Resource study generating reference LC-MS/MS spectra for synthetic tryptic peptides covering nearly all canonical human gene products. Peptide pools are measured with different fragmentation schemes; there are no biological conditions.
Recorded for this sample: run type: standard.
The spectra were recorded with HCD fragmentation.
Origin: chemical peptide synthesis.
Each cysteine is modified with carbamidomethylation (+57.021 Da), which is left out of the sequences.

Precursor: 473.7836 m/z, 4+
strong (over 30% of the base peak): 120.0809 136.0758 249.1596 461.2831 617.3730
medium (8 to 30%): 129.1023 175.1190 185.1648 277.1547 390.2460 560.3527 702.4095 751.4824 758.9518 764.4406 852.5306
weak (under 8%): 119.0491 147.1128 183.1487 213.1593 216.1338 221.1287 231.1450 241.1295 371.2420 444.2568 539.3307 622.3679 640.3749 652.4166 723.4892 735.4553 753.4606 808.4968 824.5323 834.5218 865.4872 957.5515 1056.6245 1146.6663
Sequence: YLVITRPLATFGVASKR [almost certain]
PTMs: none | Formula: C88H146N24O22 | Calculated mass: 1891.1044 Da | Intensity explained: 79% | Precursor neutral mass: 1891.105 Da
Peaks accounted for: 175.1190 (y1), 390.2460 (y3), 461.2831 (y4), 231.1450 (y4++), 560.3527 (y5), 617.3730 (y6), 764.4406 (y7), 865.4872 (y8), 1146.6663 (y11), 702.4095 (y13++), 758.9518 (y14++), 539.3307 (y15+++), 277.1547 (b2), 444.2568 (y4-NH3), 249.1596 (a2), 185.1648 (int LV-CO), 213.1593 (int LV), 216.1338 (int SK), 371.2420 (int ITR), 120.0809 (F immonium), 136.0758 (Y immonium)